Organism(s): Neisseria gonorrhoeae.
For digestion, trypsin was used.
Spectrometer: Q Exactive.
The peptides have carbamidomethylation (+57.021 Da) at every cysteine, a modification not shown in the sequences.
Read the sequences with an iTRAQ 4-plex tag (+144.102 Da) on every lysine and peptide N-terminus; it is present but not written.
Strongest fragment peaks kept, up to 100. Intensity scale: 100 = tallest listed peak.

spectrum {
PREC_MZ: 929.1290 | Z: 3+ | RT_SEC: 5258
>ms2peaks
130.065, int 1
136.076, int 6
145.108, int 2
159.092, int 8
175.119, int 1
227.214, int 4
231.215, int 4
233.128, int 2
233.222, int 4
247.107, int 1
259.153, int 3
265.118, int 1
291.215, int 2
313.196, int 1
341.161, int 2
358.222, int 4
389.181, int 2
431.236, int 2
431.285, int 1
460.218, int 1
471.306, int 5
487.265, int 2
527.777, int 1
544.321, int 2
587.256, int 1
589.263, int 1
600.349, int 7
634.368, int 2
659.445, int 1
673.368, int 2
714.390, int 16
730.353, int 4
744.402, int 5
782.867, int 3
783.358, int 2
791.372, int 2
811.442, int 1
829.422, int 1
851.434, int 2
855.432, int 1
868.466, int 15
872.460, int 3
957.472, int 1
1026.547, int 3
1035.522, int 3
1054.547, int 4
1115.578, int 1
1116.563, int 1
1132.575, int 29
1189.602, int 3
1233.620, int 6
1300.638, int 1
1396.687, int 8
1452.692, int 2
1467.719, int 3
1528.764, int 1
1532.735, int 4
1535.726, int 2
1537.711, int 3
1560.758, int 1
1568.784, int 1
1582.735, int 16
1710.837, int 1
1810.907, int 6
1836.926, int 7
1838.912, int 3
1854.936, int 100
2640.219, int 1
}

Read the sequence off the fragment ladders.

Neutral mass 2784.365 Da (precursor m/z 929.1290, 3+).

y ladder from the C-terminus, baseline water + proton = 19.018:
y1 175.119: +156.101 = R
y? 431.236: +256.117 = a mass that would fit Q + Q
y? 544.321: +113.085 = L/I
y? 673.368: +129.047 = E
y? 744.402: +71.034 = A
y? 872.460: +128.058 = Q
y? 1035.522: +163.062 = Y
y? 1132.575: +97.053 = P
y? 1233.620: +101.045 = T
y? 1396.687: +163.067 = Y
y? 1467.719: +71.032 = A
y? 1568.784: +101.065 = T
How far from the last y ion to MH+? 1216.59 = an unresolved gap

b ladder as read from the N-terminus, with a proton (1.007) as the base:
b1 259.153: +258.146 = N with the terminal +144.10
b2 358.222: +99.069 = V
b3 471.306: +113.084 = L/I
b4 600.349: +129.043 = E
b5 714.390: +114.041 = N
b6 811.442: +97.052 = P
b7 868.466: +57.024 = G
b8 1054.547: +186.081 = W

From b 1054.547, y 1568.784 and the neutral mass: 163.05 = Y

These singly charged ions give only part of the sequence: NVLENPGWYTAYTPYQAEL[256.117 Da]R. I and L are not distinguished.

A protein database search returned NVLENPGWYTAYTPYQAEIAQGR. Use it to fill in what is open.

Gap 256.117 -> AQG (256.117)
The peptide's calculated mass is 2784.363 Da.

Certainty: 0.99
Fragment ions: 175.119 -> y1, 431.236 -> y4, 544.321 -> y5, 673.368 -> y6, 744.402 -> y7, 872.460 -> y8, 1035.522 -> y9, 1132.575 -> y10, 1233.620 -> y11, 1396.687 -> y12, 1467.719 -> y13, 1568.784 -> y14, 259.153 -> b1, 358.222 -> b2, 471.306 -> b3, 600.349 -> b4, 714.390 -> b5, 811.442 -> b6, 868.466 -> b7, 1054.547 -> b8, 855.432 -> y8-NH3, 851.434 -> b7-NH3, 1300.638 -> b10-H2O, 1535.726 -> b12-NH3, 1026.547 -> a8, 247.107 -> int. YT-H2O, 265.118 -> int. YT, 341.161 -> int. PGW, 389.181 -> int. PYQ, 460.218 -> int. PYQA, 589.263 -> int. PYQAE, 136.076 -> imm. Y, 159.092 -> imm. W, 145.108 -> tag ion